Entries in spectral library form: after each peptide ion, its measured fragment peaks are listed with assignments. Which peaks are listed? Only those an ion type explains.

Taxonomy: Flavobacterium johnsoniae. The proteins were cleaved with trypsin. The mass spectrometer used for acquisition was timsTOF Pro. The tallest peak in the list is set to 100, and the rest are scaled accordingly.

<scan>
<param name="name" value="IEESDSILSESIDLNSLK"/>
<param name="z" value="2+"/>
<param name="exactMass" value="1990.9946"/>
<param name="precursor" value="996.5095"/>
<peak_list>
<peak MZ="372.18" height="6" ion="b(3)"/>
<peak MZ="461.27" height="10" ion="y(4)"/>
<peak MZ="574.24" height="7" ion="b(5)"/>
<peak MZ="643.26" height="11" ion="b(6)-H2O"/>
<peak MZ="661.27" height="21" ion="b(6)"/>
<peak MZ="756.34" height="30" ion="b(7)-H2O"/>
<peak MZ="802.47" height="9" ion="y(7)"/>
<peak MZ="859.44" height="7" ion="a(8)"/>
<peak MZ="869.43" height="15" ion="b(8)-H2O"/>
<peak MZ="887.43" height="10" ion="b(8)"/>
<peak MZ="889.50" height="10" ion="y(8)"/>
<peak MZ="956.46" height="6" ion="b(9)-H2O"/>
<peak MZ="974.47" height="13" ion="b(9)"/>
<peak MZ="1018.53" height="6" ion="y(9)"/>
<peak MZ="1103.52" height="6" ion="b(10)"/>
<peak MZ="1105.57" height="36" ion="y(10)"/>
<peak MZ="1218.66" height="38" ion="y(11)"/>
<peak MZ="1331.74" height="12" ion="y(12)"/>
<peak MZ="1992.01" height="100" ion="parent"/>
</peak_list>
</scan>
Reliability: 0.99

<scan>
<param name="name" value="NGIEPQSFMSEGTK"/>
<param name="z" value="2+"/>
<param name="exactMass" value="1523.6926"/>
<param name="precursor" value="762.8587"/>
<peak_list>
<peak MZ="257.16" height="23" ion="a(3)"/>
<peak MZ="285.16" height="46" ion="b(3)"/>
<peak MZ="397.17" height="27" ion="b(4)-NH3"/>
<peak MZ="414.20" height="62" ion="b(4)"/>
<peak MZ="521.26" height="27" ion="y(5)"/>
<peak MZ="556.25" height="61" ion="y(10)^2"/>
<peak MZ="620.78" height="28" ion="y(11)^2"/>
<peak MZ="652.29" height="24" ion="y(6)"/>
<peak MZ="799.37" height="22" ion="y(7)"/>
<peak MZ="886.40" height="24" ion="y(8)"/>
<peak MZ="1014.45" height="21" ion="y(9)"/>
<peak MZ="1111.50" height="100" ion="y(10)"/>
</peak_list>
</scan>
Reliability: 0.99